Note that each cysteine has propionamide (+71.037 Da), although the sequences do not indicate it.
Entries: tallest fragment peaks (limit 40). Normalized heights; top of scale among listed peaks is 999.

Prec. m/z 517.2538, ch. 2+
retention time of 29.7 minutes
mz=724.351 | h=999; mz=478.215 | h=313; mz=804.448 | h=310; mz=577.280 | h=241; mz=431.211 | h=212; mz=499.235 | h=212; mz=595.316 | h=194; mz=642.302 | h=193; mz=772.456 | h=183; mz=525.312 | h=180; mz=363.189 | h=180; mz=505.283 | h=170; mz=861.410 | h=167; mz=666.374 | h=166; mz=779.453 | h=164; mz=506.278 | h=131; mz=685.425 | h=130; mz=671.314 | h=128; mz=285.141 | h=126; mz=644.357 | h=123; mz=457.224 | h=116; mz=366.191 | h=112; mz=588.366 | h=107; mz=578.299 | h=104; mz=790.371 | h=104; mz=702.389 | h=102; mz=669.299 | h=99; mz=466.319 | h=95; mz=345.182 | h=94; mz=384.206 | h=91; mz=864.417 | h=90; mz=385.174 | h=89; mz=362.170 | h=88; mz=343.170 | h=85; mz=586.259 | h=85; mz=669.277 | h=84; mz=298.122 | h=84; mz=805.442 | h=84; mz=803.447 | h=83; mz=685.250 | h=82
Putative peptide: ATHFVDSEK
Match probability: 0.99
Mods: none
Mass error: +5.2 ppm
Explained intensity: 41%
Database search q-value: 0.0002
Taxon: Homo sapiens
Specificity: one end was not made by the enzyme
Stretches of unproven order: A1-T2, S7-K9
Peak labels: 363.189 -> y3 | 478.215 -> y4 | 577.280 -> y5 | 724.351 -> y6 | 861.410 -> y7 | 431.211 -> y7^2 | 457.224 -> b4 | 671.314 -> b6 | 345.182 -> y3-H2O | 362.170 -> internal-FVD | 384.206 -> internal-HFV

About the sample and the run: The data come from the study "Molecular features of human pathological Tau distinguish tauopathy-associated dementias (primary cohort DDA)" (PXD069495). Sample origin: Homo sapiens. Conditions of this sample: material: cerebral cortex; clinical group: Alzheimer disease; extract: sarkosyl-insoluble fraction. Digestion enzyme: trypsin. Note that the instrument was timsTOF Pro.